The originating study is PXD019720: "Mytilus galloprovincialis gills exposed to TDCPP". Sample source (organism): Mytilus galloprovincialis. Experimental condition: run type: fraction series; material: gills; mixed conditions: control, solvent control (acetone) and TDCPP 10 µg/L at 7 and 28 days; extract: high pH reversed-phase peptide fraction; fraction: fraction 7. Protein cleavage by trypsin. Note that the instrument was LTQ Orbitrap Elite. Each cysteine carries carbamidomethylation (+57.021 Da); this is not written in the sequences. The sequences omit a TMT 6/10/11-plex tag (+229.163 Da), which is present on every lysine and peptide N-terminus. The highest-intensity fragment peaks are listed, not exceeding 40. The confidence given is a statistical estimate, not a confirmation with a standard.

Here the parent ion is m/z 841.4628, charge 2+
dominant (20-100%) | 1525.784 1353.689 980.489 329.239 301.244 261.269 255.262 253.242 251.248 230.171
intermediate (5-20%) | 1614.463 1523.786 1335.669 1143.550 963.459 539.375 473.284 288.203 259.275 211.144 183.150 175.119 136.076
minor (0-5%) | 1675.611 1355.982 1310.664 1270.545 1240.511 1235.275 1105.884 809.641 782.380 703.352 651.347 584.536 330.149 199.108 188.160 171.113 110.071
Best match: VPLYPTMFSELR
Confidence in the match: firm
Modifications: only the fixed ones | Formula: C76[13C]4H125N16[15N]O20S | Calculated mass: 1680.9112 Da | Error: -0.1 ppm | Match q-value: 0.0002 | Protein match: Cilia- and flagella-associated protein 91 (MGAL_10B051576, A0A8B6EW69) | Location: 52-63 | Taxon: Mytilus galloprovincialis | Neutral mass: 1680.911 Da
Peaks accounted for: {"175.119": "y1 +R", "288.203": "y2 +L", "651.347": "y5 +FSE", "782.380": "y6 +M", "980.489": "y8 +PT", "1143.550": "y9 +Y", "1353.689": "y11 +PL", "329.239": "b1 +V", "539.375": "b3 +PL", "963.459": "y8-NH3", "1335.669": "y11-H2O", "301.244": "a1", "171.113": "int. PT-CO", "183.150": "int. PL-CO", "199.108": "int. PT", "211.144": "int. PL", "330.149": "int. PTM", "703.352": "int. PLYPTM", "136.076": "Imm-Y", "230.171": "whole tag"}